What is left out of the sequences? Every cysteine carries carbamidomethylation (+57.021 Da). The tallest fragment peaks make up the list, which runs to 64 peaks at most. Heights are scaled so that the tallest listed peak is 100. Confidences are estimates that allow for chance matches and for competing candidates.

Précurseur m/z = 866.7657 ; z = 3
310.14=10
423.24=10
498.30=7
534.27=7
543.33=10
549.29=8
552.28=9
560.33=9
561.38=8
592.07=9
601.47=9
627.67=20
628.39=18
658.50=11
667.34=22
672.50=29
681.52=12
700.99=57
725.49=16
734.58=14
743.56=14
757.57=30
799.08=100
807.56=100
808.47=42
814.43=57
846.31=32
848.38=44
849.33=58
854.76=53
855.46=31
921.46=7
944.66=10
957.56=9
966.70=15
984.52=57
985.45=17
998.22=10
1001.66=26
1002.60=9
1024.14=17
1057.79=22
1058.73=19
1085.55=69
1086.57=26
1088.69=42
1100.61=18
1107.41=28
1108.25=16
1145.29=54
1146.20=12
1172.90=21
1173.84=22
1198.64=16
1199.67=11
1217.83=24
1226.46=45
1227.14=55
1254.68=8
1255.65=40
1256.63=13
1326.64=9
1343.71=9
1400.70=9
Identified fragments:
- 498.30: b10-H2O^2+
- 534.27: y5
- 592.07: y18^3+
- 658.50: y20^3+
- 700.99: b14^2+
- 807.56: b16^2+
- 848.38: y9
- 1024.14: b21-H2O^2+
- 1100.61: b11
- 1198.64: y12
- 1199.67: y12 isotope
- 1217.83: b25-H2O^2+
- 1226.46: b25^2+
- 1254.68: b13-NH3
- 1400.70: b14
Likeliest peptide: AQLAKNAKTSSNGENVHLGSGDGQSK
Certainty: 85%
Theoretical neutral mass: 2597.2794 Da; Cleavages seen: 8 of 25; Measured neutral mass: 2597.275 Da

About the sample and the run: Organism: Homo sapiens. Conditions of this sample: strain: 293T; material: cell lysate; extract: streptavidin affinity purification. Enzyme used for proteolysis: trypsin. The spectra were recorded on LTQ Orbitrap Velos. MS2 resolution: low (0.5 m/z tolerance).